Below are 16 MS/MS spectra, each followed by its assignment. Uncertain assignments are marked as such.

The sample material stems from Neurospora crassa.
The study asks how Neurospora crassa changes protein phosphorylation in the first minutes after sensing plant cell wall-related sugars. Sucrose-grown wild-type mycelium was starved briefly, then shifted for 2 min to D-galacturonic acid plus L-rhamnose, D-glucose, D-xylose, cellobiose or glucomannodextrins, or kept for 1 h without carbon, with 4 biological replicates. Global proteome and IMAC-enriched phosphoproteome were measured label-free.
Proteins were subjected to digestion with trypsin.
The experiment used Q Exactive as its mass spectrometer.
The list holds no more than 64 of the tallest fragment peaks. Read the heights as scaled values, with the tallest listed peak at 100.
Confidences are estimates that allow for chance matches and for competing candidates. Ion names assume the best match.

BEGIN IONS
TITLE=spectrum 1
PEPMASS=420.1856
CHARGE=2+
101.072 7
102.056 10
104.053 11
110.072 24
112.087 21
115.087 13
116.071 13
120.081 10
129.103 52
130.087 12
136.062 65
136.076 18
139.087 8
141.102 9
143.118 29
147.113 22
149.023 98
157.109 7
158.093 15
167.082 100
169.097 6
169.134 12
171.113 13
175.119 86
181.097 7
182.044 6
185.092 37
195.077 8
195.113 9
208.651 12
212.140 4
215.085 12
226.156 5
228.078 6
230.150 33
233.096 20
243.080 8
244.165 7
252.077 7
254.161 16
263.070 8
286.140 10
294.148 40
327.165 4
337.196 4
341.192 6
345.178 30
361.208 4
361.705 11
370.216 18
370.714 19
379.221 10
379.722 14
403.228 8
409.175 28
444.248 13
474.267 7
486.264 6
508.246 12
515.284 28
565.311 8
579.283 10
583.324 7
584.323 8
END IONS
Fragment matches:
  147.113 y(1) +K
  294.148 y(2) +M(+15.99)
  409.175 y(3) +D
  508.246 y(4) +V
  579.283 y(5) +A
  129.103 y(1)-H2O
  130.087 y(1)-NH3
  230.150 y(2)-CH4SO
  345.178 y(3)-CH4SO
  444.248 y(4)-CH4SO
  515.284 y(5)-CH4SO
  243.080 b(2)-H2O
  102.056 a(1)
  233.096 a(2)
  104.053 imm(M)
What it could be:
* EMAVDM(+15.99)K (confidence 90%)

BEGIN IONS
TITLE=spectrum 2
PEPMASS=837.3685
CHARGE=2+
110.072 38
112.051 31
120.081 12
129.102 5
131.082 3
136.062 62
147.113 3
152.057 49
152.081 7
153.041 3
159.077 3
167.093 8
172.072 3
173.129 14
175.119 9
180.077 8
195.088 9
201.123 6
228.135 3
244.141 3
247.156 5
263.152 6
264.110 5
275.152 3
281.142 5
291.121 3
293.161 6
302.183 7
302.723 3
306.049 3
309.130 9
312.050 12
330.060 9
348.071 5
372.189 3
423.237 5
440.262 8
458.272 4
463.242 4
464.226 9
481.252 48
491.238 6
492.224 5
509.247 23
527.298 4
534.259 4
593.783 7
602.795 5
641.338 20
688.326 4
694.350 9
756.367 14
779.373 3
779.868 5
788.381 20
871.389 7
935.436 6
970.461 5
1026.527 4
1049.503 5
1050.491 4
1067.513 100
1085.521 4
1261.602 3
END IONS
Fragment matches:
  175.119 y(1) +R
  458.272 y(4) +PVS
  201.123 b(2) +SI
  372.189 b(4) +NG
  509.247 b(5) +H
  244.141 y(2)-H2O
  440.262 y(4)-H2O
  527.298 y(5)-H3PO4
  641.338 y(6)-H3PO4
  756.367 y(7)-H3PO4
  871.389 y(8)-H3PO4
  970.461 y(9)-H3PO4
  1067.513 y(10)-H3PO4
  534.259 y(10)-H3PO4^2
  602.795 y(11)-H3PO4^2
  1261.602 y(12)-H3PO4
  688.326 y(13)-H3PO4^2
  491.238 b(5)-H2O
  492.224 b(5)-NH3
  173.129 a(2)
  481.252 a(5)
  788.381 precursor-H3PO4^2
  167.093 internal GH-CO
  172.072 internal NG
  195.088 internal GH
  228.135 internal IN
  309.130 internal NGH
  110.072 imm(H)
What it could be:
* SINGHPVDDNS(+79.97)PVSR (confidence 65%)
* SINGHPVDDNSPVS(+79.97)R (confidence 35%)
Same sequence; the site is what is uncertain.

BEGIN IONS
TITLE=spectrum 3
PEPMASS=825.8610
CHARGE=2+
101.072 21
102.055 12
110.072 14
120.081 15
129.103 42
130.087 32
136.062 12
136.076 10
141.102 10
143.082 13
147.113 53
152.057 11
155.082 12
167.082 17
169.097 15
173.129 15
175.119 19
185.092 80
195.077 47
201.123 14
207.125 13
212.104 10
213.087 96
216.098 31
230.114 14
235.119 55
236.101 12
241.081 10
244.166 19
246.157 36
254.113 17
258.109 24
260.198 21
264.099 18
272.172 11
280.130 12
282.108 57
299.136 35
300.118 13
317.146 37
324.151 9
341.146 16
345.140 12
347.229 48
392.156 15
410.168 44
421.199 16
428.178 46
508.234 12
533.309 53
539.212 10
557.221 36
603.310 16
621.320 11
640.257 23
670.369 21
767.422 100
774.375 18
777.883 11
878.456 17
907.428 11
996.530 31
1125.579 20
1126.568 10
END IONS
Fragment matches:
  147.113 y(1) +K
  260.198 y(2) +L
  347.229 y(3) +S
  533.309 y(4) +W
  670.369 y(5) +H
  767.422 y(6) +P
  996.530 y(8) +TQ
  1125.579 y(9) +E
  129.103 y(1)-H2O
  130.087 y(1)-NH3
  878.456 y(7)-NH3
  213.087 b(2)-H3PO4
  300.118 b(3)-H3PO4
  428.178 b(4)-H3PO4
  557.221 b(5)-H3PO4
  299.136 internal TSQ-H2O
  317.146 internal TSQ
  345.140 internal SQE
  421.199 internal PHW
  508.234 internal PHWS
  621.320 internal PHWSL
  101.072 imm(Q)
  102.055 imm(E)
  110.072 imm(H)
What it could be:
* (+42.01)-S(+79.97)TSQETQPHWSLK (confidence 45%)
* (+42.01)-STS(+79.97)QETQPHWSLK (confidence 30%)
* (+42.01)-ST(+79.97)SQETQPHWSLK (confidence 25%)
Same sequence; the site is what is uncertain.

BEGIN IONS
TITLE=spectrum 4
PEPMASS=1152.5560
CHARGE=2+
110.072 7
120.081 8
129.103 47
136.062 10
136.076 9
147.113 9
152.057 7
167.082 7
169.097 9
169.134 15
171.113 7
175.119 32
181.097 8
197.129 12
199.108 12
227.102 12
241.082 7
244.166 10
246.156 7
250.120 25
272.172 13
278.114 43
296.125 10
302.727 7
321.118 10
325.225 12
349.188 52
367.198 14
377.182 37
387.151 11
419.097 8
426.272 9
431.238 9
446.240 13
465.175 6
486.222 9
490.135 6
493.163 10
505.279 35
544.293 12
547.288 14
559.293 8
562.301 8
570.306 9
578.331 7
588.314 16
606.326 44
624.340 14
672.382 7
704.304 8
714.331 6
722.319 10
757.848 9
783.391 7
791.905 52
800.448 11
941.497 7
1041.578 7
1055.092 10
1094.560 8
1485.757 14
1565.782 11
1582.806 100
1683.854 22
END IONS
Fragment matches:
  175.119 y(1) +R
  246.156 y(2) +A
  431.238 y(4) +NA
  672.382 y(6) +QL
  800.448 y(7) +Q
  1041.578 y(9) +QI
  1485.757 y(13)
  1582.806 y(14) +P
  791.905 y(14)^2
  1683.854 y(15) +T
  493.163 b(4)
  722.319 b(6) +KT
  1565.782 y(14)-NH3
  783.391 y(14)-NH3^2
  296.125 b(3)-H3PO4
  624.340 b(6)-H3PO4
  704.304 b(6)-H2O
  465.175 a(4)
  325.225 internal PVK
  426.272 internal PVKT
What it could be:
* (+42.01)-S(+79.97)SPVKTPPMSEQIQQLNAAR (confidence 70%)
* (+42.01)-SS(+79.97)PVKTPPMSEQIQQLNAAR (confidence 25%)
Same sequence; the site is what is uncertain.

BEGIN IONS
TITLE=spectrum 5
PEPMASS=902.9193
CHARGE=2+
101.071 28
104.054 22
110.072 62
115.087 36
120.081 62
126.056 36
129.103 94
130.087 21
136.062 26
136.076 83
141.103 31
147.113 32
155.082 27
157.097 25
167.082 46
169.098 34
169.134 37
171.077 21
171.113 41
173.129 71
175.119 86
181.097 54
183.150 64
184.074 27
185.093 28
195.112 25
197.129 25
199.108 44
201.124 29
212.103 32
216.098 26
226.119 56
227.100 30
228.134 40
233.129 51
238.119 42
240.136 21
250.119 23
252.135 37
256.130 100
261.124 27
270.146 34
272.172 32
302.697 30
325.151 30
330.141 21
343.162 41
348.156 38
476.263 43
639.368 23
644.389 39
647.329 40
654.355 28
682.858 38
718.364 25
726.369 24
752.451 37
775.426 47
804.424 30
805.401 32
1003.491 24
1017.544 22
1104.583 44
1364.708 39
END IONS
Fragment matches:
  147.113 y(1) +K
  644.389 y(6)
  775.426 y(7) +M
  1017.544 y(9) +LE
  1104.583 y(10) +S
  1364.708 y(12) +PY
  682.858 y(12)^2
  726.369 y(13)^2 +S
  129.103 y(1)-H2O
  130.087 y(1)-NH3
  256.130 b(3)-H3PO4
  343.162 b(4)-H3PO4
  228.134 internal GLG
  348.156 internal SPY
  104.054 imm(M)
  136.076 imm(Y)
What it could be:
* S(+79.97)SVSPYSLEMGLGNRK (confidence 40%)
* SS(+79.97)VSPYSLEMGLGNRK (confidence 40%)
* SSVS(+79.97)PYSLEMGLGNRK (confidence 10%)
Same sequence; the site is what is uncertain.

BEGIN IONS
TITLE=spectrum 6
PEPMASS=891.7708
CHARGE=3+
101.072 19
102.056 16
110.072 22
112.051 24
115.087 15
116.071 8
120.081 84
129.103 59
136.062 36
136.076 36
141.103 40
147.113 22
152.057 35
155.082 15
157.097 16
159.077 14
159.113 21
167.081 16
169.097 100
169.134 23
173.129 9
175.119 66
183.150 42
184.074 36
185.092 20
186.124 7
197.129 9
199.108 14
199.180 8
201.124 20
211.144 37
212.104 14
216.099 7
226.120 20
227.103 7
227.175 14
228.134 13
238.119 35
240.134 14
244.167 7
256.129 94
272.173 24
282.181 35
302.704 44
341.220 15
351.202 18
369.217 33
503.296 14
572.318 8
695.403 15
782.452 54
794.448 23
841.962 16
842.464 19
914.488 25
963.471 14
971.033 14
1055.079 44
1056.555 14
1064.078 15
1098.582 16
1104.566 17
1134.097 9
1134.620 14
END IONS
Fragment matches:
  175.119 y(1) +R
  503.296 y(5)
  211.144 b(2) +IP
  282.181 b(3) +A
  369.217 b(4) +S
  572.318 y(6)-H3PO4
  782.452 y(8)-H3PO4
  963.471 y(9)-H3PO4
  351.202 b(4)-H2O
  183.150 a(2)
  341.220 a(4)
  238.119 internal PAS-H2O
  256.129 internal PAS
  136.076 imm(Y)
What it could be:
* IPASPAISTSALYSPRT(+79.97)PLS(+79.97)AASVR (confidence 30%)
* IPASPAISTSALYS(+79.97)PRTPLS(+79.97)AASVR (confidence 20%)
* IPAS(+79.97)PAISTSALYSPRTPLS(+79.97)AASVR (confidence 10%)
* IPASPAISTSALY(+79.97)SPRTPLS(+79.97)AASVR (confidence 5%)
* something else (confidence 35%)
Same sequence; the site is what is uncertain.

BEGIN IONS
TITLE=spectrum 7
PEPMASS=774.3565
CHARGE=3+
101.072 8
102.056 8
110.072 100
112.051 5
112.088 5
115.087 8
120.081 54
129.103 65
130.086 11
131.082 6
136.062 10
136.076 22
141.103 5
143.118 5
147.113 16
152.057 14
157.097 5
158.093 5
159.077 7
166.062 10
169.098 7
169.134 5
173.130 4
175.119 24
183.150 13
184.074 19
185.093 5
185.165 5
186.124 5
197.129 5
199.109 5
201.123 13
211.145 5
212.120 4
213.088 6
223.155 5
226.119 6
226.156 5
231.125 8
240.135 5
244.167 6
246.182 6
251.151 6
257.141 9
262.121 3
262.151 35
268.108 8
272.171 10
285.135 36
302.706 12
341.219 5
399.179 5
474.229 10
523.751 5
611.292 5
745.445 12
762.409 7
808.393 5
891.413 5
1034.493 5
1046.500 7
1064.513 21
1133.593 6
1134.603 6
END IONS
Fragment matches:
  175.119 y(1) +R
  262.151 y(2) +S
  474.229 y(4) +PD
  611.292 y(5) +H
  285.135 b(2) +FH
  399.179 b(3) +N
  808.393 b(6) +YFV
  1046.500 b(8) +TH
  523.751 b(8)^2
  158.093 y(1)-NH3
  1064.513 y(10)-H3PO4
  891.413 b(7)-H2O
  257.141 a(2)
  173.130 internal VT-CO
  183.150 internal LP-CO
  185.093 internal PD-CO
  201.123 internal VT
  211.145 internal LP
  213.088 internal PD
  223.155 internal HL-CO
  251.151 internal HL
  110.072 imm(H)
  112.088 imm(R-NH3)
  120.081 imm(F)
  136.076 imm(Y)
What it could be:
* FHNYFVTHLPS(+79.97)SSLHPDSR (confidence 35%)
* FHNYFVTHLPSSS(+79.97)LHPDSR (confidence 35%)
* FHNYFVTHLPSS(+79.97)SLHPDSR (confidence 30%)
Same sequence; the site is what is uncertain.

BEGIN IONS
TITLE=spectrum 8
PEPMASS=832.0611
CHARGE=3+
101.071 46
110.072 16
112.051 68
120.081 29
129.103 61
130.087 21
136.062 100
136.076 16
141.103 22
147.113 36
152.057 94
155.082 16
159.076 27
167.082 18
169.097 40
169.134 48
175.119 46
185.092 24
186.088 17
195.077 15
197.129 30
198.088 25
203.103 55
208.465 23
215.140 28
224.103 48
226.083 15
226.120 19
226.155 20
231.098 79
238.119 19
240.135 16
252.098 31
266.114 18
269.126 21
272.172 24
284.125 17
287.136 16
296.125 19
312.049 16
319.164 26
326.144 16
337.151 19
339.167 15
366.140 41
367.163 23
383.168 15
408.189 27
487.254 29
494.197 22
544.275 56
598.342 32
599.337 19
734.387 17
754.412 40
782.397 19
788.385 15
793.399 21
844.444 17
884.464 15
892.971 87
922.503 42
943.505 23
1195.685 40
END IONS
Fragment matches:
  147.113 y(1) +K
  319.164 y(3) +GD
  487.254 y(5) +PA
  544.275 y(6) +G
  754.412 y(8) +PI
  922.503 y(10) +PA
  844.444 y(18)^2
  892.971 y(19)^2 +P
  287.136 b(3) +QSA
  129.103 y(1)-H2O
  130.087 y(1)-NH3
  884.464 y(19)-NH3^2
  198.088 b(2)-H2O
  269.126 b(3)-H2O
  383.168 b(4)-H2O
  101.071 a(1)
  226.120 internal GPA
What it could be:
* QSANQT(+79.97)PSNQGPGPKPAPIGPAGDK (confidence 45%)
* QS(+79.97)ANQTPSNQGPGPKPAPIGPAGDK (confidence 40%)
Same sequence; the site is what is uncertain.

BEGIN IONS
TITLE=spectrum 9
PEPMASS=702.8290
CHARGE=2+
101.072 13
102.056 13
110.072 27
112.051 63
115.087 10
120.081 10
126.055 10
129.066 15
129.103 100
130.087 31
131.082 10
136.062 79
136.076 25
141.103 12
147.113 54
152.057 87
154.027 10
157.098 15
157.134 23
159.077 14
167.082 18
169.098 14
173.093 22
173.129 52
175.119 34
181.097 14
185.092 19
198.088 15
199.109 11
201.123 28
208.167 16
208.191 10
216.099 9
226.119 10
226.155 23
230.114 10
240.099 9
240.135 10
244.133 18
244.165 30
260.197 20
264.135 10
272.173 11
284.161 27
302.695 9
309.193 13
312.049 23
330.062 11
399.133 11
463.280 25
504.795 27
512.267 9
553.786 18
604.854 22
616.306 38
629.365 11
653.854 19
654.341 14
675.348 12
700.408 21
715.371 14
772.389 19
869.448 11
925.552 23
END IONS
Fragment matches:
  147.113 y(1) +K
  260.197 y(2) +L
  512.267 y(9)^2
  201.123 b(2) +TV
  129.103 y(1)-H2O
  130.087 y(1)-NH3
  629.365 y(6)-H3PO4
  700.408 y(7)-H3PO4
  925.552 y(9)-H3PO4
  463.280 y(9)-H3PO4^2
  553.786 y(10)-H3PO4^2
  284.161 b(3)-H3PO4
  173.129 a(2)
  653.854 precursor-H3PO4^2
What it could be:
* TVT(+79.97)PKAS(+79.97)VSNLK (confidence 75%)
* TVT(+79.97)PKASVS(+79.97)NLK (confidence 25%)
Same sequence; the site is what is uncertain.

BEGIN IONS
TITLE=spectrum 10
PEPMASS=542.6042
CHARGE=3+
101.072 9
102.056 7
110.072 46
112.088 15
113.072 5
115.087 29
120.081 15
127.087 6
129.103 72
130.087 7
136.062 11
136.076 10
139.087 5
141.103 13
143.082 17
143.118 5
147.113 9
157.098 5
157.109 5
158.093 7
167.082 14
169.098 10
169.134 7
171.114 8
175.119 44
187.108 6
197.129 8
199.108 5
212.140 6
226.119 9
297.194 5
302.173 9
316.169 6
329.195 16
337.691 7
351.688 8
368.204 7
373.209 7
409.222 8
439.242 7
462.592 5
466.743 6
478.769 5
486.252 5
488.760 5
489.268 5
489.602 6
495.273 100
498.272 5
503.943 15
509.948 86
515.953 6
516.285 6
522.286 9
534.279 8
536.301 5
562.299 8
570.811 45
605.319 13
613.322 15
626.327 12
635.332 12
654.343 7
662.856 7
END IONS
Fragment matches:
  175.119 y(1) +R
  329.195 y(3) +PG
  143.082 b(2) +AA
  157.109 y(1)-H2O
  158.093 y(1)-NH3
  605.319 y(5)-NH3
  488.760 y(9)-H3PO4^2
  115.087 a(2)
  509.948 precursor-H3PO4^3
  110.072 imm(H)
  112.088 imm(R-NH3)
What it could be:
* AAVGPRPTS(+79.97)SHRPGR (confidence 35%)
* AAVGPRPT(+79.97)SSHRPGR (confidence 30%)
* AAVGPRPTSS(+79.97)HRPGR (confidence 25%)
Same sequence; the site is what is uncertain.

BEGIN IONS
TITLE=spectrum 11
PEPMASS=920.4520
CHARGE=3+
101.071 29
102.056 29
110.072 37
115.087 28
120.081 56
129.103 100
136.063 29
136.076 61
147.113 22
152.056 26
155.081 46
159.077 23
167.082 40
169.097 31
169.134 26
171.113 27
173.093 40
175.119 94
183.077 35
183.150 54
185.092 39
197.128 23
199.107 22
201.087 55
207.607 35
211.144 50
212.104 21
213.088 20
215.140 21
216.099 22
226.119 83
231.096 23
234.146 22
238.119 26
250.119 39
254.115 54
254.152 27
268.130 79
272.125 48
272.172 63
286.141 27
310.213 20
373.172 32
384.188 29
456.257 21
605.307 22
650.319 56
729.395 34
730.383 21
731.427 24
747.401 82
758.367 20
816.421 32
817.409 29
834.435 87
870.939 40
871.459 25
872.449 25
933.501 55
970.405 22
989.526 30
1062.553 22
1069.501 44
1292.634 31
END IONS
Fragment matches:
  175.119 y(1) +R
  747.401 y(7)
  834.435 y(8) +S
  933.501 y(9) +V
  1062.553 y(10) +E
  1292.634 y(12) +TE
  1069.501 b(11)
  729.395 y(7)-H2O
  816.421 y(8)-H2O
  817.409 y(8)-NH3
  730.383 b(8)-H3PO4
  872.449 b(10)-H3PO4
  254.115 internal SPS-H2O
  268.130 internal PST-H2O
  272.125 internal SPS
  286.141 internal PST
  373.172 internal SPST
  102.056 imm(E)
What it could be:
* KTTSS(+79.97)TAAAAVPSTITEEVSPSTSVTR (confidence 25%)
* KTTS(+79.97)STAAAAVPSTITEEVSPSTSVTR (confidence 25%)
* KTTSST(+79.97)AAAAVPSTITEEVSPSTSVTR (confidence 15%)
* KTT(+79.97)SSTAAAAVPSTITEEVSPSTSVTR (confidence 15%)
* something else (confidence 20%)
Same sequence; the site is what is uncertain.

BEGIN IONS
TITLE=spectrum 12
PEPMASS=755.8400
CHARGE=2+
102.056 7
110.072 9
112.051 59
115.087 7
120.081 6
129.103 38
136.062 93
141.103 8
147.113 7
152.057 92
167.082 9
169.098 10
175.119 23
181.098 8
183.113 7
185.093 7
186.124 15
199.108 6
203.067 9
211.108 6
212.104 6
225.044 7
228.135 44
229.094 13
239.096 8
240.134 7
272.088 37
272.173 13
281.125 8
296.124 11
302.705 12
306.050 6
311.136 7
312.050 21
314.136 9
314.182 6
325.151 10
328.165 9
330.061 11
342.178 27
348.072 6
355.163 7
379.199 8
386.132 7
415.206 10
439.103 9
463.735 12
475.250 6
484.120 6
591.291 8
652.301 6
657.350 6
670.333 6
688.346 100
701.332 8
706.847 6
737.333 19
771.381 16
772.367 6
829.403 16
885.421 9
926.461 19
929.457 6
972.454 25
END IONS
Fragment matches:
  175.119 y(1) +R
  591.291 y(5)
  688.346 y(6) +P
  228.135 b(2) +IN
  342.178 b(3) +N
  670.333 y(6)-H2O
  771.381 y(7)-H3PO4
  885.421 y(8)-H3PO4
  972.454 y(9)-H3PO4
  211.108 b(2)-NH3
  325.151 b(3)-NH3
  314.182 a(3)
  706.847 precursor-H3PO4^2
  328.165 internal NNV
What it could be:
* INNVSNT(+79.97)PPSTMR (confidence 90%)
* INNVS(+79.97)NTPPSTMR (confidence 5%)
Same sequence; the site is what is uncertain.

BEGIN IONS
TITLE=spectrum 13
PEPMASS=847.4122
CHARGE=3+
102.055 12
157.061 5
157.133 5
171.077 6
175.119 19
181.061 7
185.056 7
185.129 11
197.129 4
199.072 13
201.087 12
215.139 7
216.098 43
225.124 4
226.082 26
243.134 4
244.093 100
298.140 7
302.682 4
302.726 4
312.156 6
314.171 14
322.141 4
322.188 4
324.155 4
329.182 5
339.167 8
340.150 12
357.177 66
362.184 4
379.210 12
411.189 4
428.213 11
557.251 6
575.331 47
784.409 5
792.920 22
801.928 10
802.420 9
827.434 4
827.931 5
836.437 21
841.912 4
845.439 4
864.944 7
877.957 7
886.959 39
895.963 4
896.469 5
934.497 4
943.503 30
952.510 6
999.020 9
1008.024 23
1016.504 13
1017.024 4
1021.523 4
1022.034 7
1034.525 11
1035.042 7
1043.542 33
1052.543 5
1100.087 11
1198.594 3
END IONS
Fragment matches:
  175.119 y(1) +R
  322.188 y(2) +F
  379.210 y(3) +G
  575.331 y(5) +PV
  841.912 y(15)^2
  244.093 b(2) +NE
  357.177 b(3) +L
  428.213 b(4) +A
  362.184 y(3)-NH3
  1016.504 y(10)-H3PO4
  792.920 y(15)-H3PO4^2
  836.437 y(16)-H3PO4^2
  886.959 y(17)-H3PO4^2
  943.503 y(18)-H3PO4^2
  1008.024 y(19)-H3PO4^2
  1043.542 y(20)-H3PO4^2
  1100.087 y(21)-H3PO4^2
  226.082 b(2)-H2O
  339.167 b(3)-H2O
  340.150 b(3)-NH3
  411.189 b(4)-NH3
  216.098 a(2)
  329.182 a(3)
  157.133 internal LA-CO
  185.129 internal LA
  197.129 internal PV
  201.087 internal AE
  215.139 internal LT
  225.124 internal EL-H2O
  243.134 internal EL
  314.171 internal ELA
  102.055 imm(E)
What it could be:
* NELAELTSPTLTRPGSMS(+79.97)PVGFR (confidence 80%)
* NELAELTSPTLTRPGS(+79.97)MSPVGFR (confidence 15%)
Same sequence; the site is what is uncertain.

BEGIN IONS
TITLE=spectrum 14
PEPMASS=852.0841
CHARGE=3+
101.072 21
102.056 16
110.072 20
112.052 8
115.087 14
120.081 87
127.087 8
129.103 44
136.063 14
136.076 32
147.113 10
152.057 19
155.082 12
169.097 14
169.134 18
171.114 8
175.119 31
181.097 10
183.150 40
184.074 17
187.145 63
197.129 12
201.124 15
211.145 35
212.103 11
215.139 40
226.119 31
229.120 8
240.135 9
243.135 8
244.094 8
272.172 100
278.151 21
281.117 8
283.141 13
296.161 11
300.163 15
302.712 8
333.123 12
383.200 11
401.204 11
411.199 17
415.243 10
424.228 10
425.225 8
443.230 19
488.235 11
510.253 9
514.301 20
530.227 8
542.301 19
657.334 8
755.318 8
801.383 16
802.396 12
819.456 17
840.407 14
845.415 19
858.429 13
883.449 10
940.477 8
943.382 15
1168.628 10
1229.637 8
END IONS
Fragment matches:
  175.119 y(1) +R
  272.172 y(2) +P
  943.382 y(8)
  215.139 b(2) +TL
  401.204 b(4) +AD
  858.429 b(9)
  657.334 y(6)-H3PO4
  845.415 y(8)-H3PO4
  1168.628 y(11)-H3PO4
  197.129 b(2)-H2O
  840.407 b(9)-H2O
  187.145 a(2)
  244.094 internal DGA
  102.056 imm(E)
What it could be:
* TLADLTDGALESTPLLSTSNTT(+79.97)PR (confidence 60%)
* TLADLTDGALESTPLLSTS(+79.97)NTTPR (confidence 20%)
* TLADLTDGALESTPLLSTSNT(+79.97)TPR (confidence 10%)
Same sequence; the site is what is uncertain.

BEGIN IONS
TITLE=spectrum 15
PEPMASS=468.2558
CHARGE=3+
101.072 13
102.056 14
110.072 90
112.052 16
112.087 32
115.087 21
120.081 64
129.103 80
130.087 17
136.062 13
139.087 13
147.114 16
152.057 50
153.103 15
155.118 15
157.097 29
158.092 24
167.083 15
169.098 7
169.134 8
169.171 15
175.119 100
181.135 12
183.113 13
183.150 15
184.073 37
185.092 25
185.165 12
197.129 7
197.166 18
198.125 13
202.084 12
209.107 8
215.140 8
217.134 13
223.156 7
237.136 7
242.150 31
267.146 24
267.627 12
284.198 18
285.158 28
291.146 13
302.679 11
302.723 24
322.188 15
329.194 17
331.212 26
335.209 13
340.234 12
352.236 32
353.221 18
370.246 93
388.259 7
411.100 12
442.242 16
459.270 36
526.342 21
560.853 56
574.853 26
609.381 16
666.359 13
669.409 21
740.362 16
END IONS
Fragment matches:
  175.119 y(1) +R
  331.212 y(3) +GV
  459.270 y(4) +Q
  669.409 y(6) +PL
  335.209 y(6)^2
  526.342 y(9)^2 +LRL
  185.092 b(2) +SP
  158.092 y(1)-NH3
  442.242 y(4)-NH3
  560.853 y(10)-H3PO4^2
  609.381 y(11)-H3PO4^2
  167.083 b(2)-H2O
  157.097 a(2)
  285.158 internal QGV
  101.072 imm(Q)
  112.087 imm(R-NH3)
What it could be:
* SPS(+79.97)LRLPLQGVR (confidence 98%)

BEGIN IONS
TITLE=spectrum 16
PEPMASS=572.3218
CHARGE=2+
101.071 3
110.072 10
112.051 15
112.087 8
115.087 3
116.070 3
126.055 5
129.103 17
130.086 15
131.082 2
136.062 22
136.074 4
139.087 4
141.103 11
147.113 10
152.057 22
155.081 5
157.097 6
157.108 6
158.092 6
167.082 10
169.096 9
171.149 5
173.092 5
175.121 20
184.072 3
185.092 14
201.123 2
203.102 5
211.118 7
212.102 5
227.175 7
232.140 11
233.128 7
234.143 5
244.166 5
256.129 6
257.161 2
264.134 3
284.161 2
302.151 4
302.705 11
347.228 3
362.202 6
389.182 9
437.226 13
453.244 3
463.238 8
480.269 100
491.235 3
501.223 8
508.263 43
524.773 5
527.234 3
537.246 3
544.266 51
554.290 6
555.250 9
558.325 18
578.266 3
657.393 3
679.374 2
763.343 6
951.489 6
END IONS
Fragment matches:
  147.113 y(1) +K
  362.202 y(3) +SQ
  558.325 y(5) +PV
  657.393 y(6) +V
  203.102 b(2) +TT
  129.103 y(1)-H2O
  130.086 y(1)-NH3
  257.161 y(2)-H2O
  185.092 b(2)-H2O
  256.129 b(3)-H2O
  101.071 imm(Q)
What it could be:
* TTAGGVVPVSQK (confidence 90%)